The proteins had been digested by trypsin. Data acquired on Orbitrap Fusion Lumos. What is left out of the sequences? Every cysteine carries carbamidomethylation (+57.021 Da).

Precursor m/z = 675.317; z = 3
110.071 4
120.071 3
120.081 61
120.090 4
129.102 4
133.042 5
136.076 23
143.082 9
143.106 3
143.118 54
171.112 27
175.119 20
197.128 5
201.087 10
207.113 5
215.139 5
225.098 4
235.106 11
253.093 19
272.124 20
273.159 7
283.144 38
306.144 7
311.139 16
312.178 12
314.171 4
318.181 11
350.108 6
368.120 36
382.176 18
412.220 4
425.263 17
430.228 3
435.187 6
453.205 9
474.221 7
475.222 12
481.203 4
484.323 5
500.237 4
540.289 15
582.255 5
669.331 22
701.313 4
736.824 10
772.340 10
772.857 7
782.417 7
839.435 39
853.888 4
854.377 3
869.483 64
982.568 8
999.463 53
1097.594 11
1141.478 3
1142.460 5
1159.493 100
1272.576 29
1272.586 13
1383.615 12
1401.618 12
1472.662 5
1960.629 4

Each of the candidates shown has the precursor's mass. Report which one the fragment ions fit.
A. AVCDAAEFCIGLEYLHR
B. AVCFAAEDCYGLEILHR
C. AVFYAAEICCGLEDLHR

Candidate C. The b and y ion matches total 4 for A, 4 for B and 19 for C.

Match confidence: high
Marked peaks: y1 175.119, y2 312.178, y3 425.263, y4 540.289, y5 669.331, y6 782.417, y7 839.435, y8 999.463, y8(2+) 500.237, y9 1159.493, y10 1272.586, y11 1401.618, y11(2+) 701.313, y12 1472.662, y12(2+) 736.824, y13(2+) 772.340, y14(2+) 853.888, b2 171.112, b3 318.181, y9-H2O 1141.478, y9-NH3 1142.460, y11-H2O 1383.615, a2 143.118, int. AA 143.082, int. AE 201.087, int. YA-CO 207.113, int. YA 235.106, int. AAE 272.124, int. FY-CO 283.144, int. YAA 306.144, int. FY 311.139, int. AEI 314.171, int. FYA 382.176, int. YAAE 435.187, imm(H) 110.071, imm(F) 120.081, imm(C(cam)) 133.042, imm(Y) 136.076